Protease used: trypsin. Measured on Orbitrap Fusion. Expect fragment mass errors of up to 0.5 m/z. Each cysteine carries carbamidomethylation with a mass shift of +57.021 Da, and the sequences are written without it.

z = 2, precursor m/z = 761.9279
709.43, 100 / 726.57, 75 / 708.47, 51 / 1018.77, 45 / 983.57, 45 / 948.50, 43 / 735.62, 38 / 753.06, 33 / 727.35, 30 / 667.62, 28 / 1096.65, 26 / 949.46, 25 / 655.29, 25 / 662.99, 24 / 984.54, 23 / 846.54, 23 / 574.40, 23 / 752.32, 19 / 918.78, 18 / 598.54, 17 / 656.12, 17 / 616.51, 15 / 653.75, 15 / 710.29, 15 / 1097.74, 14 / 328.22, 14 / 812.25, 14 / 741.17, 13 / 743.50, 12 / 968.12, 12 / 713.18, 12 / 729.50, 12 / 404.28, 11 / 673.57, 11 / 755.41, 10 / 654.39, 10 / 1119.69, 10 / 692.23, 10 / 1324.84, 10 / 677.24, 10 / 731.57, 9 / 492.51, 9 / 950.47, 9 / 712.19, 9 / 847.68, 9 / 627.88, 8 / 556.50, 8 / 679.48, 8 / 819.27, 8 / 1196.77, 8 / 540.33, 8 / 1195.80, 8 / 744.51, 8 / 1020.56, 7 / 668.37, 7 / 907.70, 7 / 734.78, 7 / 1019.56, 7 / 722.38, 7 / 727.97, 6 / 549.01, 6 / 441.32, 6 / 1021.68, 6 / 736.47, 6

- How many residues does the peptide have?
  The peptide has 14 residues.

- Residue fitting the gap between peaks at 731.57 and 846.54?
  The gap amounts to 114.97; the matching residue is aspartate (D) at residue mass 115.03.

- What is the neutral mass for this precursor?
  1521.841 Da; that is (m/z − 1.00728) times 2.

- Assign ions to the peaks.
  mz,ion
328.22,b3
404.28,y4
492.51,y9^2
540.33,b5
549.01,y10^2
598.54,y11^2 or y6-18
616.51,y6
662.99,y12^2
677.24,b6
731.57,y7
753.06,precursor-18^2
846.54,y8
847.68,y8 isotope
907.70,b8
983.57,y9
984.54,y9 isotope
1020.56,b9
1021.68,b9 isotope
1096.65,y10
1097.74,y10 isotope
1119.69,b10
1195.80,y11
1324.84,y12

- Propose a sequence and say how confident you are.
  VVEVLHDDLVTGVK 99%

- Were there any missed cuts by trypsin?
  Missed cleavages: none.